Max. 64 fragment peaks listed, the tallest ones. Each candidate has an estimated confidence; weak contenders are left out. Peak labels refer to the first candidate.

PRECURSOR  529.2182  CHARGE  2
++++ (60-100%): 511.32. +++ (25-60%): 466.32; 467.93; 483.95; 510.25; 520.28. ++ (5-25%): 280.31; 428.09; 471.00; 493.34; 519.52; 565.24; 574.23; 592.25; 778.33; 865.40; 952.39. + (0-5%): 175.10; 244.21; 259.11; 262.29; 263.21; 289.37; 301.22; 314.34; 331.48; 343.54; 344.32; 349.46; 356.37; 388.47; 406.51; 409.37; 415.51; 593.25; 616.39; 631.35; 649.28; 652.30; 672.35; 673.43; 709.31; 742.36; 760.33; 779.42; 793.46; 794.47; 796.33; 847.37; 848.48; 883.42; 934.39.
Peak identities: y3+ +SSS = 280.31 | y4+ +E = 409.37 | y5+ +G = 466.32 | y6+ +V = 565.24 | y7+ +S = 652.30 | y8+ +G = 709.31 | y9+ +S = 796.33 | b6+ = 493.34 | b7+ +V = 592.25 | b8+ +G = 649.28 | b9+ +E = 778.33 | b3-H2O+ = 244.21 | b7-H2O+ = 574.23 | b9-H2O+ = 760.33 | b10-H2O+ = 847.37 | precursor-H2O++ = 520.28 | b7+ isotope = 593.25 | b9+ isotope = 779.42 | b10-H2O+ isotope = 848.48
Leading candidate: SSSSGSVGESSS [near certain]
Elemental formula: C38H64N12O23; Monoisotopic mass: 1056.4207 Da; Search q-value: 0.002; Protein match: Keratin, type I cytoskeletal 10 (KRT10, P13645); Position in protein: 568-579; Species: Homo sapiens; Neutral mass: 1056.422 Da; Order taken from the database: none

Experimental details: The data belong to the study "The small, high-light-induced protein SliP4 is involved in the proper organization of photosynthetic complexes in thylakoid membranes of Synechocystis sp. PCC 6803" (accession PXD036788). The sample was taken from Synechocystis sp. PCC 6803. Proteins were cut into peptides with trypsin. MS used: LTQ Orbitrap Velos. The fragment scans are low resolution (about ±0.5 m/z).